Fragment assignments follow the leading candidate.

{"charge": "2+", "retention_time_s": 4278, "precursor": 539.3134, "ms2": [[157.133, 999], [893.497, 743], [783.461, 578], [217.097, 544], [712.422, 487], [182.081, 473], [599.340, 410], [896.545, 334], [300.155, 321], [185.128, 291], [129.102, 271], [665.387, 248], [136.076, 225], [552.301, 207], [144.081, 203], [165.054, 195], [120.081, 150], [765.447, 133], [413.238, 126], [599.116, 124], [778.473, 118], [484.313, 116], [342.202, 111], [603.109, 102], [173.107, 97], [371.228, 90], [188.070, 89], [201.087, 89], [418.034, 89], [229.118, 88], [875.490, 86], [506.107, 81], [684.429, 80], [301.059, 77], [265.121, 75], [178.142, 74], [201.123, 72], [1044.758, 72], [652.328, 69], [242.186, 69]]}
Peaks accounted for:
* 182.081 = y1+ +Y
* 552.301 = y4+ +KEI
* 665.387 = y5+ +L
* 778.473 = y6+ +L
* 893.497 = y7+ +D
* 185.128 = b2+ +AI
* 300.155 = b3+ +D
* 413.238 = b4+ +L
* 783.461 = b7+ +LKE
* 896.545 = b8+ +I
* 875.490 = y7-H2O+
* 765.447 = b7-H2O+
* 157.133 = a2+
* 201.123 = internal ID-CO
* 229.118 = internal ID
* 242.186 = internal LK
* 342.202 = internal IDL
* 371.228 = internal LKE
* 484.313 = internal LLKE
* 136.076 = Y immonium
Proposed peptide: AIDLLKEIY
Match probability: 0.99
Modifications: none; Chemical formula: C51H84N10O15; Theoretical neutral mass: 1076.6118 Da; Intensity explained: 62%; Cleavages seen: 6 of 8; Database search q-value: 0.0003; Order taken from the database: A1-I2, K6-E7

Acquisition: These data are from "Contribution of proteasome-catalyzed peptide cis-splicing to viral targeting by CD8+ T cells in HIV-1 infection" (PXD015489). The sample analysed here came from Homo sapiens. Recorded for this sample: strain: C8166; material: T cell line cells; treatment: uninfected; extract: HLA class I-bound peptides (W6/32 immunoprecipitation). No protease digestion was performed before the peptides were measured. Spectrometer: Orbitrap Fusion Lumos.